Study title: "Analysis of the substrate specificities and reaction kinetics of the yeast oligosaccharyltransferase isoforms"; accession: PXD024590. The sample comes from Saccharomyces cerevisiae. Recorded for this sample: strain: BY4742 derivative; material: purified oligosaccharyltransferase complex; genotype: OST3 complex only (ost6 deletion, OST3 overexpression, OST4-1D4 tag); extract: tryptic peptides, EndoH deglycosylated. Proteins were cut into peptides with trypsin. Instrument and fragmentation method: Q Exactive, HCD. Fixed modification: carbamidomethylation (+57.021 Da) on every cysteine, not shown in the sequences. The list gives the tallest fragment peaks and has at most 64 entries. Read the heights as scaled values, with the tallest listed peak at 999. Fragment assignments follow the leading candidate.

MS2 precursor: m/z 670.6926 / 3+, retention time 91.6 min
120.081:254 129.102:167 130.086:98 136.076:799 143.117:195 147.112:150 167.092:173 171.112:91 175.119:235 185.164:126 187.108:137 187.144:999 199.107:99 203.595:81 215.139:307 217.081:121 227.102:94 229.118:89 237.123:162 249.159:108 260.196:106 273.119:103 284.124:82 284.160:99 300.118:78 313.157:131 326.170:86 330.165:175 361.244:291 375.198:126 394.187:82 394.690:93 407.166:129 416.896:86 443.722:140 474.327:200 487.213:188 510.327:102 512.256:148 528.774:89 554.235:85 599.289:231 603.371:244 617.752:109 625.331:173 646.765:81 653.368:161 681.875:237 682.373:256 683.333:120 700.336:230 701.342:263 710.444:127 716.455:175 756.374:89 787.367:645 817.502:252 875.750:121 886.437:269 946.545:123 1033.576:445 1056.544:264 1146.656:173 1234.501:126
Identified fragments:
y1 +K	147.11
y2 +I	260.20
y3 +T	361.24
y4 +I	474.33
y5 +E	603.37
y6 +I	716.46
y7 +T	817.50
y8 +E	946.55
y9 +S	1033.58
y10 +I	1146.66
b2 +TI	215.14
b3 +D	330.17
b7	701.34
y1-18	129.10
y1-17	130.09
y12-18^2	681.88
y12-17^2	682.37
b7-18	683.33
a2	187.14
internal VS	187.11
internal SE	217.08
internal ID	229.12
internal SNA	273.12
imm. Y	136.08
Proposed peptides:
1) TIDVSNAYISETIEITIK 0.99
Elemental formula: C89H148N20O32
Calculated monoisotopic mass: 2009.0569 Da
Intensity explained: 50%
Cleavages seen: 13 of 17
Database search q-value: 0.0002
Observed mass: 2009.056 Da